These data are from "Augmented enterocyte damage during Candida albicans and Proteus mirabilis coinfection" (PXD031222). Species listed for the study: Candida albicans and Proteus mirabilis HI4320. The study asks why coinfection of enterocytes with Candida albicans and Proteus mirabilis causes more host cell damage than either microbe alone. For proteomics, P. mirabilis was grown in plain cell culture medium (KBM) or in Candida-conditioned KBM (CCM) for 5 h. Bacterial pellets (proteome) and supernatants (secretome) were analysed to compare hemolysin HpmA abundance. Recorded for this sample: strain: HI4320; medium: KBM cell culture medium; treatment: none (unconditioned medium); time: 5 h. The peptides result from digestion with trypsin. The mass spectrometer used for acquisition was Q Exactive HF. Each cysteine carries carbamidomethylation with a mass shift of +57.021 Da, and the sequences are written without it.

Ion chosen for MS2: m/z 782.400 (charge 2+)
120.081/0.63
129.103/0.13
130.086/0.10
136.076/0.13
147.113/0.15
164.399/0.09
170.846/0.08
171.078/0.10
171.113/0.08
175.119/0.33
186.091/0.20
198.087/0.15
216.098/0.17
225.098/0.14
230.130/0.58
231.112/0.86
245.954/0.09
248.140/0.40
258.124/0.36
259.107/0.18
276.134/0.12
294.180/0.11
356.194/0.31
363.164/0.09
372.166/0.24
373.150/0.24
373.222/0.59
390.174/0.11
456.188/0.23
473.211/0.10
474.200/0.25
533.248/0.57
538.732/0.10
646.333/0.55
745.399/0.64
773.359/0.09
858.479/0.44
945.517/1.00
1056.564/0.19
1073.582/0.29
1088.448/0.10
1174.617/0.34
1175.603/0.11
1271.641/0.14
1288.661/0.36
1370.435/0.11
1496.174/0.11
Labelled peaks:
y1: 175.119
y3: 373.222
y4: 533.248
y5: 646.333
y6: 745.399
y7: 858.479
y8: 945.517
y9: 1073.582
y10: 1174.617
b2: 276.134
b3: 390.174
b11: 1288.661
y3-NH3: 356.194
y9-NH3: 1056.564
y11-NH3: 1271.641
b2-H2O: 258.124
b2-NH3: 259.107
b3-H2O: 372.166
b3-NH3: 373.150
b4-H2O: 473.211
b4-NH3: 474.200
a2: 248.140
int. NT-H2O: 198.087
int. NT: 216.098
int. FNT: 363.164
imm. F: 120.081
Ranked matches: {"QFNTQSLVLCPTR": "99%"}
Backbone bonds with an ion: 11 of 12 | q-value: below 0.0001 | Protein: ATP-dependent RNA helicase DbpA (dbpA, B4EU48) | Observed mass: 1562.785 Da